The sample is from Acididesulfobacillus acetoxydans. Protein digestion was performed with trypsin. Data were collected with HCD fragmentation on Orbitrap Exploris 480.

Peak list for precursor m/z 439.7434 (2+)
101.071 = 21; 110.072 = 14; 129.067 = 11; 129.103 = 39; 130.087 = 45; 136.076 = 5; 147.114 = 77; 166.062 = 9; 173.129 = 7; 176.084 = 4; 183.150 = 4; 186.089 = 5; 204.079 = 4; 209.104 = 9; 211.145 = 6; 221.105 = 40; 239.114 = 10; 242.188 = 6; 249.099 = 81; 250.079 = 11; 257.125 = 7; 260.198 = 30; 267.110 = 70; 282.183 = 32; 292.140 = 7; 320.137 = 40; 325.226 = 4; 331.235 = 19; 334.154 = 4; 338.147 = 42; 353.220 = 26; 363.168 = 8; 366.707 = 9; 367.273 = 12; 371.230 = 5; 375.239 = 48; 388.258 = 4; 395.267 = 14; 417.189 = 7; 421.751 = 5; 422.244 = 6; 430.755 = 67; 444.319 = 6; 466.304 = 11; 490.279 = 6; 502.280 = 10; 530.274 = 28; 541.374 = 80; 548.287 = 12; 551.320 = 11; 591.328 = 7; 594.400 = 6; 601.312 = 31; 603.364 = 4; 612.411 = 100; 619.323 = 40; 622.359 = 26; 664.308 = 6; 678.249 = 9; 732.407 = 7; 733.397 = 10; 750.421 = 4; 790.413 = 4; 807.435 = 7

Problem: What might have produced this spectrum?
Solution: AGQAYQIK
Posterior probability: 99%

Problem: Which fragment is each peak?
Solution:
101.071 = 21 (a2+); 110.072 = 14 (?); 129.067 = 11 (b2+); 129.103 = 39 (y1-H2O+); 130.087 = 45 (y1-NH3+); 136.076 = 5 (immonium Y); 147.114 = 77 (y1+); 166.062 = 9 (?); 173.129 = 7 (?); 176.084 = 4 (?); 183.150 = 4 (?); 186.089 = 5 (?); 204.079 = 4 (?); 209.104 = 9 (?); 211.145 = 6 (?); 221.105 = 40 (?); 239.114 = 10 (b3-H2O+); 242.188 = 6 (y2-H2O+); 249.099 = 81 (?); 250.079 = 11 (?); 257.125 = 7 (b3+); 260.198 = 30 (y2+); 267.110 = 70 (?); 282.183 = 32 (?); 292.140 = 7 (?); 320.137 = 40 (?); 325.226 = 4 (?); 331.235 = 19 (?); 334.154 = 4 (?); 338.147 = 42 (?); 353.220 = 26 (?); 363.168 = 8 (int(QAY)); 366.707 = 9 (?); 367.273 = 12 (?); 371.230 = 5 (y3-NH3+); 375.239 = 48 (?); 388.258 = 4 (y3+); 395.267 = 14 (?); 417.189 = 7 (?); 421.751 = 5 (?); 422.244 = 6 (?); 430.755 = 67 (?); 444.319 = 6 (?); 466.304 = 11 (?); 490.279 = 6 (?); 502.280 = 10 (?); 530.274 = 28 (?); 541.374 = 80 (?); 548.287 = 12 (?); 551.320 = 11 (y4+); 591.328 = 7 (?); 594.400 = 6 (?); 601.312 = 31 (?); 603.364 = 4 (?); 612.411 = 100 (?); 619.323 = 40 (?); 622.359 = 26 (y5+); 664.308 = 6 (?); 678.249 = 9 (?); 732.407 = 7 (?); 733.397 = 10 (y6-NH3+); 750.421 = 4 (y6+); 790.413 = 4 (y7-NH3+); 807.435 = 7 (y7+)
Likely also present: EHAPLAIK/2 at m/z 439.76, with b2+ = 267.110, y3+ = 331.235, b3+ = 338.147, y4+ = 444.319, y5+ = 541.374, b5+ = 548.287, y6+ = 612.411, b6+ = 619.323, b7+ = 732.407